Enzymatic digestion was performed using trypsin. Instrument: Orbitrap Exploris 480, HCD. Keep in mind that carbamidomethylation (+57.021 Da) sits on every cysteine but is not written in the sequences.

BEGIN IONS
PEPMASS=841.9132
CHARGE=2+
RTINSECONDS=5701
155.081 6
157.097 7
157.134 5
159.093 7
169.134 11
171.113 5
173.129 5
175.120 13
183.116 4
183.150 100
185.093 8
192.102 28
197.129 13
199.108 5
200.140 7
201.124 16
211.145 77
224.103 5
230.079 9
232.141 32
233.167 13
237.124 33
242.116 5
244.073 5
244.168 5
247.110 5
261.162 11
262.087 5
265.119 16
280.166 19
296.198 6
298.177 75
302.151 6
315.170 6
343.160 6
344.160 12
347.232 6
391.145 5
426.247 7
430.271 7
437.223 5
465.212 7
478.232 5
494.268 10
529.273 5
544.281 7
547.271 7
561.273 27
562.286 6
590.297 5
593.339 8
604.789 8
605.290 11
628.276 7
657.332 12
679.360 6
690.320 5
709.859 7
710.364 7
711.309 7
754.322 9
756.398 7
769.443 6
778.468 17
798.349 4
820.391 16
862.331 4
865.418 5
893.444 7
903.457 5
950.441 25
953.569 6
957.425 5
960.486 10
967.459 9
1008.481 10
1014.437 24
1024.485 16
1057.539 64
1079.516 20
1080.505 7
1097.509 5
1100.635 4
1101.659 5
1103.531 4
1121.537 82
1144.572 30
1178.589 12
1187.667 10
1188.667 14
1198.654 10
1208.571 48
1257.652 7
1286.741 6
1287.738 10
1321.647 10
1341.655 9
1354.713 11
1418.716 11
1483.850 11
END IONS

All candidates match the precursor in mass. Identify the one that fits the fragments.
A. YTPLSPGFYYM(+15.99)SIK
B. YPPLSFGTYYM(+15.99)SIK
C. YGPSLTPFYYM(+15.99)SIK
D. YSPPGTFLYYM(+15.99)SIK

(A)

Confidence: 0.99
Fragment ions: 224.103 SPG-H2O internal, 237.124 a2, 242.116 SPG internal, 247.110 b2-H2O, 265.119 b2, 280.166 PLS-H2O internal, 298.177 PLS internal, 302.151 PGF internal, 344.160 b3-H2O, 347.232 y3, 430.271 y4-CH4SO, 465.212 PGFY internal, 494.268 y4, 529.273 y9-CH4SO^2+, 544.281 b5-H2O, 561.273 y9^2+, 562.286 b5, 604.789 y10^2+, 605.290 y10^2+ isotope, 628.276 PGFYY internal, 657.332 y5, 709.859 y12^2+, 710.364 y12^2+ isotope, 756.398 y6-CH4SO, 820.391 y6, 950.441 y7-NH3, 960.486 y8-CH4SO, 967.459 y7, 1008.481 b9-H2O, 1024.485 y8, 1057.539 y9-CH4SO, 1103.531 y9-H2O, 1121.537 y9, 1144.572 y10-CH4SO, 1208.571 y10, 1257.652 y11-CH4SO, 1321.647 y11, 1354.713 y12-CH4SO, 1418.716 y12